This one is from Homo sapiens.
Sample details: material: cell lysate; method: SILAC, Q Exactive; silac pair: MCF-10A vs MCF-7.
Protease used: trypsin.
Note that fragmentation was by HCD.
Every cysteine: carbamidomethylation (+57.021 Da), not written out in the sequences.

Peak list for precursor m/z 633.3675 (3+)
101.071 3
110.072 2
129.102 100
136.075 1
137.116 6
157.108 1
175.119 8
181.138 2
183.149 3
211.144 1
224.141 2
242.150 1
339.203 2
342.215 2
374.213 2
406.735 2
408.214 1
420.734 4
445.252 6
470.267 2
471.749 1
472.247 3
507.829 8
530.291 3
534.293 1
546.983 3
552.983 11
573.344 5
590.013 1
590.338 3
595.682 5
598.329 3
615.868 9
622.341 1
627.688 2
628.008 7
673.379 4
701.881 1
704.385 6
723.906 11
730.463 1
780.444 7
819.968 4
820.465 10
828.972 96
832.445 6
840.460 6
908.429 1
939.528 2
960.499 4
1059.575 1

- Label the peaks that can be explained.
  y_1 175.12, y_6 730.46, y_8++ 507.83, y_10++ 615.87, y_11++ 673.38, y_12++ 723.91, y_13++ 780.44, y_14++ 828.97, y_14+++ 552.98, y_15+++ 595.68, b_2 242.15, b_3 339.20, y_1-H2O 157.11, y_14-H2O++ 819.97, y_14-NH3++ 820.47, b_2-H2O 224.14, b_12-NH3++ 704.39, precursor-NH3+++ 627.69, int PL-CO 183.15, int PL 211.14, Q immonium 101.07

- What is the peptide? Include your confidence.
  (+42.01)-AKPLTDSEKRKQISVR, probability 99%